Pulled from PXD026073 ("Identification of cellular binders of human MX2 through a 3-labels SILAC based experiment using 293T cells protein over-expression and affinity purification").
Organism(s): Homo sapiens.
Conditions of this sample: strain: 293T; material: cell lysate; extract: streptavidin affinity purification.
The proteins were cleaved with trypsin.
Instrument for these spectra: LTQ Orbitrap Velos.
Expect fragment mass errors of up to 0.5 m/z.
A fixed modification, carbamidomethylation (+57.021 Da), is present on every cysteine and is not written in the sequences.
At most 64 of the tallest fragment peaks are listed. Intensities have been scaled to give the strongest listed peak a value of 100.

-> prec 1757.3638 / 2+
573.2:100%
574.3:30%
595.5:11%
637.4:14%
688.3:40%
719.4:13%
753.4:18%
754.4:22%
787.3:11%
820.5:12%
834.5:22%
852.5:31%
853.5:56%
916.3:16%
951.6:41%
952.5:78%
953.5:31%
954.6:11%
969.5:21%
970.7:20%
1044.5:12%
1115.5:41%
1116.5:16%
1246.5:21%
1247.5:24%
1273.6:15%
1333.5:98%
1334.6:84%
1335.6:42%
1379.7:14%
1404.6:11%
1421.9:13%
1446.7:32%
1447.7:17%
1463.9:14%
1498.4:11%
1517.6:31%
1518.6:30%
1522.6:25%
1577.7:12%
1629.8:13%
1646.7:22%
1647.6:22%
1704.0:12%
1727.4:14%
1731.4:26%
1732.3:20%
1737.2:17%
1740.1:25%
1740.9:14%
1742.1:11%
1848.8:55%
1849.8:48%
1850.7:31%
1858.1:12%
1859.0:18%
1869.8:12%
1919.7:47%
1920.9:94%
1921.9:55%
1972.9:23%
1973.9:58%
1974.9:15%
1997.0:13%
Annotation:
ion	m/z
y5	573.2
y6 +D	688.3
y7 +V	787.3
y8 +E	916.3
y9 +Q	1044.5
y10 +A	1115.5
y11 +M	1246.5
y12 +S	1333.5
y13 +L	1446.7
y14 +A	1517.6
y15 +E	1646.7
y17 +TT	1848.8
y18 +A	1919.7
y24++	1273.6
y27++ +VVV	1421.9
b9	969.5
b19	1997.0
y15-NH3	1629.8
b7-H2O	753.4
b7-NH3	754.4
b8-H2O	852.5
b8-NH3	853.5
b9-H2O	951.6
b9-NH3	952.5
b14-H2O	1463.9
y5 isotope	574.3
b9-NH3 isotope	953.5
y10 isotope	1116.5
y12 isotope	1334.6
y13 isotope	1447.7
y14 isotope	1518.6
y15 isotope	1647.6
y17 isotope	1849.8
Interpretation: QETISLVVVPSNVDIATTEALSMAQEVDPEGDR (fairly high)
Modified residues: none | Calculated monoisotopic mass: 3512.7192 Da | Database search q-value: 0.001